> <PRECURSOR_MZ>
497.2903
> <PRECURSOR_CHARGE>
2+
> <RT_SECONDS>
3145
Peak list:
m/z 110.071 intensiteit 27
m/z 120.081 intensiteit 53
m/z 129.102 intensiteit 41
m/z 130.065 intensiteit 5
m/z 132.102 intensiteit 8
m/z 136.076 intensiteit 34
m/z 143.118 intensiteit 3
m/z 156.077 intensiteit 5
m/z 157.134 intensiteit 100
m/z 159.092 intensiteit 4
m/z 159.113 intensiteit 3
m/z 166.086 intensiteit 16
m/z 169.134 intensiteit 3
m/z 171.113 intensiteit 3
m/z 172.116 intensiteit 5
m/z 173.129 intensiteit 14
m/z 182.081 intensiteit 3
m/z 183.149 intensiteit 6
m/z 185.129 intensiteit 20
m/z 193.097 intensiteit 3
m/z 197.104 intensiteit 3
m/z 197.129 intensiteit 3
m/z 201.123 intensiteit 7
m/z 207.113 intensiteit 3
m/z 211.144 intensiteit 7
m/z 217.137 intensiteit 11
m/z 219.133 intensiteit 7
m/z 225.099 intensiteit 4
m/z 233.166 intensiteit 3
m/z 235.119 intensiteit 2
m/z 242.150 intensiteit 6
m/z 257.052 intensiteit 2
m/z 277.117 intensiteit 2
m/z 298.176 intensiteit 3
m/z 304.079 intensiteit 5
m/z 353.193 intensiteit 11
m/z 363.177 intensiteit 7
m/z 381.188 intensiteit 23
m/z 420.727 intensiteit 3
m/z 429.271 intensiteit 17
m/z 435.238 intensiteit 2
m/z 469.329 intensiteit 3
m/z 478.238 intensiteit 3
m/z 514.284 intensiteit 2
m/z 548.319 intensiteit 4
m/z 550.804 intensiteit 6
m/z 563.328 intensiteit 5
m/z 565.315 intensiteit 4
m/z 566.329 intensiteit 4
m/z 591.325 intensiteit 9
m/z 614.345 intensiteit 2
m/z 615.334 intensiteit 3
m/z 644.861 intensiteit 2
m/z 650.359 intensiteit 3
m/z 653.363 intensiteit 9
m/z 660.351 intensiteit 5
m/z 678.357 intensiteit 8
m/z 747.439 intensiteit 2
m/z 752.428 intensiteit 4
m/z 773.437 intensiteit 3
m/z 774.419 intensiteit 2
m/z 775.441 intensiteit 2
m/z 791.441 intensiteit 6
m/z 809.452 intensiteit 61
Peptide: AIGVSHPLSI
Reliability: firm, 99%
Modified residues: none
Formula: C45H76N12O13
Calculated mass: 992.5655 Da
Share of listed intensity explained: 54%
Species: Homo sapiens
Explained peaks:
132.102 y(1) +I
219.133 y(2) +S
429.271 y(4) +PL
566.329 y(5) +H
653.363 y(6) +S
752.428 y(7) +V
809.452 y(8) +G
185.129 b(2) +AI
242.150 b(3) +G
565.315 b(6) +VSH
775.441 b(8) +PL
201.123 y(2)-18
548.319 y(5)-18
791.441 y(8)-18
157.134 a(2)
143.118 int IG-28
171.113 int IG
183.149 int PL-28
197.104 int SH-28
211.144 int PL
225.099 int SH
235.119 int HP
298.176 int PLS
381.188 int GVSH
435.238 int SHPL
110.071 imm(H)

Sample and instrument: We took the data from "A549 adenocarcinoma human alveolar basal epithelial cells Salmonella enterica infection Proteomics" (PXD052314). Organisms in this study: Escherichia coli and Homo sapiens. Conditions of this sample: strain: A549; material: cells. The peptides went into the measurement without being digested by a protease. Acquired on Orbitrap Exploris 480 with HCD.